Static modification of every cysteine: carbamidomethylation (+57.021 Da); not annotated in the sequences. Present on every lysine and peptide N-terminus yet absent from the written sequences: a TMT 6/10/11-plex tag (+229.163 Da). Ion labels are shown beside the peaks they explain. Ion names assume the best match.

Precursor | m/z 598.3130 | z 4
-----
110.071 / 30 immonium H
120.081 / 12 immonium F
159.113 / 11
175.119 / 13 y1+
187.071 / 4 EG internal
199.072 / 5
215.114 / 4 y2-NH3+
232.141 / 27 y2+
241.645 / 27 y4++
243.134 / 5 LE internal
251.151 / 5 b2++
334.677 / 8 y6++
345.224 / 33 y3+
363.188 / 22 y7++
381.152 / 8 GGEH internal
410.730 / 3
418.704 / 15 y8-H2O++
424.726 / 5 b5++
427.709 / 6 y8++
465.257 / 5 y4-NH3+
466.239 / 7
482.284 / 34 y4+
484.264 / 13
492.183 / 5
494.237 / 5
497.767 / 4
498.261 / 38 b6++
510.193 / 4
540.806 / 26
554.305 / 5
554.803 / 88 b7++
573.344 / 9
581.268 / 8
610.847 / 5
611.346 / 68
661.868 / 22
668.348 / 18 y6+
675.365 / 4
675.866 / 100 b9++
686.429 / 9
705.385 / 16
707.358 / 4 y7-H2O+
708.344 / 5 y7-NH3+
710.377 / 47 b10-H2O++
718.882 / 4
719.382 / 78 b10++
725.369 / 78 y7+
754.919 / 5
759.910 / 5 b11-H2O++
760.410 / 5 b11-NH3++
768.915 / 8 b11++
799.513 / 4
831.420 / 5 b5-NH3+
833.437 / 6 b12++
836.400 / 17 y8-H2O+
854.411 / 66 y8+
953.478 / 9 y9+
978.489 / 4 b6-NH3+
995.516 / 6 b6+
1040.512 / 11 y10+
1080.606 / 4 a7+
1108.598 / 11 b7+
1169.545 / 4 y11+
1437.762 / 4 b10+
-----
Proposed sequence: DRPYSFLLESVEGGEHLGR - 99%
Modified residues: only the fixed ones | Theoretical neutral mass: 2389.2229 Da | Explained intensity: 78% | Cleavages seen: 14 of 18

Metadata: Source organism: Synechococcus elongatus PCC 7942 = FACHB-805. Proteolysis was carried out with trypsin. Instrument: Orbitrap Fusion Lumos, HCD.